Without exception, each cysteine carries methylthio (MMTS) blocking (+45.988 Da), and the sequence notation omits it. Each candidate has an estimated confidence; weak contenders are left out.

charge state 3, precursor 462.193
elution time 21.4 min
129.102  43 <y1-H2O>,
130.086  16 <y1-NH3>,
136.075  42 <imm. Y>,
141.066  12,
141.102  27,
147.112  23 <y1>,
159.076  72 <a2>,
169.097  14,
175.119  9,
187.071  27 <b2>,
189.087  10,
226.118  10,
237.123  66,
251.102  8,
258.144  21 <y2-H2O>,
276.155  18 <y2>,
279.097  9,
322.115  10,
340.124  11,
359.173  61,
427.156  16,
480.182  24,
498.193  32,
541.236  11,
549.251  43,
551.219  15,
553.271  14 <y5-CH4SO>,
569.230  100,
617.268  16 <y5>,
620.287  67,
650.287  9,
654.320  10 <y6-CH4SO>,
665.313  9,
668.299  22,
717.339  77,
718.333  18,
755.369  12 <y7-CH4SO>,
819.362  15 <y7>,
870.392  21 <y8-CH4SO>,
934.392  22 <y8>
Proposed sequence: DATYDTTGM(+15.99)HEK (99%)
Mods: oxidation on M9
Molecular formula: C56H85N15O24S
Explained intensity: 35%
Backbone bonds with an ion: 6 of 11
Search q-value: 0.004
Taxon: Marchantia polymorpha
Neutral mass: 1383.557 Da
Probable second peptide in the scan: DSHSAAVPAGSEEK (3+, m/z 462.21): b3 340.124, b4 427.156, b5 498.193, y5 549.251, b6 569.230, y6 620.287, b7 668.299, y7 717.339

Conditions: Sample: Marchantia polymorpha. Digestion protease: trypsin. Mass spectrometer Orbitrap Exploris 480, fragmentation HCD.